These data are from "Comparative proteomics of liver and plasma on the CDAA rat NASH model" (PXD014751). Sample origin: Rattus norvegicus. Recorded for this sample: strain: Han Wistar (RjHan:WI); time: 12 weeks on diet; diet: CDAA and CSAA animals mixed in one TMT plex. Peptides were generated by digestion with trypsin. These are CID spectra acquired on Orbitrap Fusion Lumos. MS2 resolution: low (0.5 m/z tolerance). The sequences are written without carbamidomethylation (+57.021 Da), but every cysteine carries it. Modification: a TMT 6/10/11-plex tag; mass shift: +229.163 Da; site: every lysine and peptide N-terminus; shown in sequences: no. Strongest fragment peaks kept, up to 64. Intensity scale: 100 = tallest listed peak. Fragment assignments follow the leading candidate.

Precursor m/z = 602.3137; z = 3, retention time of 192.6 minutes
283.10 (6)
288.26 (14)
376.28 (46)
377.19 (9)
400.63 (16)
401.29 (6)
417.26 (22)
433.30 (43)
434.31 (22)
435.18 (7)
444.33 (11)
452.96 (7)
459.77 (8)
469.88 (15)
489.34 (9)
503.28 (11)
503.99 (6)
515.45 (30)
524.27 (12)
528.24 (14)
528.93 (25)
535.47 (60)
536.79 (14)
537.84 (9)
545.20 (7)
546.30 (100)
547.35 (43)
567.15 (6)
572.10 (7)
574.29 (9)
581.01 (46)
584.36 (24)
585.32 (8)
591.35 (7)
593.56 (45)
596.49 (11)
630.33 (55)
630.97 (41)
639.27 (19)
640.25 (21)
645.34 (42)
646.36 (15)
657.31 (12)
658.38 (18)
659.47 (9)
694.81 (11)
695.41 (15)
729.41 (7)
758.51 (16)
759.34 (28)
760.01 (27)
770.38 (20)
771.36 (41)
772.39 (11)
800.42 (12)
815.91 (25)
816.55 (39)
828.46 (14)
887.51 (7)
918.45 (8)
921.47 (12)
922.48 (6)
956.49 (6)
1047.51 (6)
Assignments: 546.30 [y4] | 630.33 [b9++] | 581.01 [b8++] | 547.35 [y4 isotope] | 645.34 [y5] | 515.45 [b7-H2O++] | 759.34 [b11++] | 815.91 [b12++] | 417.26 [y3] | 758.51 [y6] | 646.36 [y5 isotope] | 288.26 [y2] | 528.24 [y4-H2O] | 524.27 [b7++] | 800.42 [b5] | 444.33 [b6++] | 503.28 [y8++] | 694.81 [b10++] | 596.49 [p-H2O+++] | 459.77 [y7++] | 918.45 [y7] | 887.51 [b6] | 729.41 [b4] | 1047.51 [b7]
Peptide call: IQEEASCLVEELR (99%)
Modifications: only the fixed ones
Formula: C73[13C]4H130N19[15N]O27S
Bonds covered: 9 of 12
Precursor neutral mass: 1803.919 Da